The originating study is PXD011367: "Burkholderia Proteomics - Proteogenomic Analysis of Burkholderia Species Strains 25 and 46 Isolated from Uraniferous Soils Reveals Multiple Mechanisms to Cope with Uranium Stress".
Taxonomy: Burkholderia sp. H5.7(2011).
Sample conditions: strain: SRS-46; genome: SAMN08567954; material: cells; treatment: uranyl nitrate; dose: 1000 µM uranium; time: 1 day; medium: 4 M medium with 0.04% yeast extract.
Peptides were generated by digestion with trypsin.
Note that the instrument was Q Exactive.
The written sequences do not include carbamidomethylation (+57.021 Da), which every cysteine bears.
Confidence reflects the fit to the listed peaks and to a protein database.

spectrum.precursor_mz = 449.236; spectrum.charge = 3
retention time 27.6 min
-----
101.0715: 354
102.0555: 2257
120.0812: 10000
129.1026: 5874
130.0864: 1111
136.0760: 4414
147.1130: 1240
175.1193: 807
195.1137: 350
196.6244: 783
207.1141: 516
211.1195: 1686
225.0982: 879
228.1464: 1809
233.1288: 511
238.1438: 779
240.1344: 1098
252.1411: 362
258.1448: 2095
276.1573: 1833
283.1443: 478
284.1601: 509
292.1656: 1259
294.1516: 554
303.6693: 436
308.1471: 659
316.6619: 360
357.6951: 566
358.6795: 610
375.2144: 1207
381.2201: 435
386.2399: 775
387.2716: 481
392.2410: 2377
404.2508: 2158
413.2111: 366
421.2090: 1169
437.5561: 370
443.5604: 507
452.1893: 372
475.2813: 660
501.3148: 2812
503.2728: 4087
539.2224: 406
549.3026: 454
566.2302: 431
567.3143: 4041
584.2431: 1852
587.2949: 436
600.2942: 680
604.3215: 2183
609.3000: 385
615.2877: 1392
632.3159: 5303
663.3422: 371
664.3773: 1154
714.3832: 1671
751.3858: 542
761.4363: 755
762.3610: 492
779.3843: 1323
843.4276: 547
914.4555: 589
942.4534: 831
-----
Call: ARFQEFYKEK (very high)
Modifications: none; Chemical formula: C63H92N16O17; Explained intensity: 77%; Bond coverage: 8 of 9; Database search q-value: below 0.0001; Precursor neutral mass: 1344.686 Da
Peak assignments:
101.0715,imm. Q
102.0555,imm. E
120.0812,imm. F
129.1026,y1-H2O
130.0864,y1-NH3
136.0760,imm. Y
147.1130,y1
211.1195,b2-NH3
228.1464,b2
252.1411,b4^2+
258.1448,y2-H2O
276.1573,y2
284.1601,y4^2+
292.1656,int YK
308.1471,b5-NH3^2+
316.6619,b5^2+
357.6951,y5^2+
375.2144,b3
386.2399,y3-H2O
404.2508,y3
413.2111,y6-H2O^2+
421.2090,int YKE
443.5604,precursor-NH3^3+
475.2813,a4
503.2728,b4
549.3026,y4-H2O
567.3143,y4
600.2942,b9^2+
604.3215,a5
615.2877,b5-NH3
632.3159,b5
714.3832,y5
751.3858,a6
762.3610,b6-NH3
779.3843,b6
843.4276,y6
914.4555,a7
942.4534,b7
Likely co-fragmented peptide: SHGSTNPYNLVR (3+), giving y1 175.1193, b2 225.0982, y3 387.2716, y4 501.3148, b6 584.2431, y5 664.3773, y6 761.4363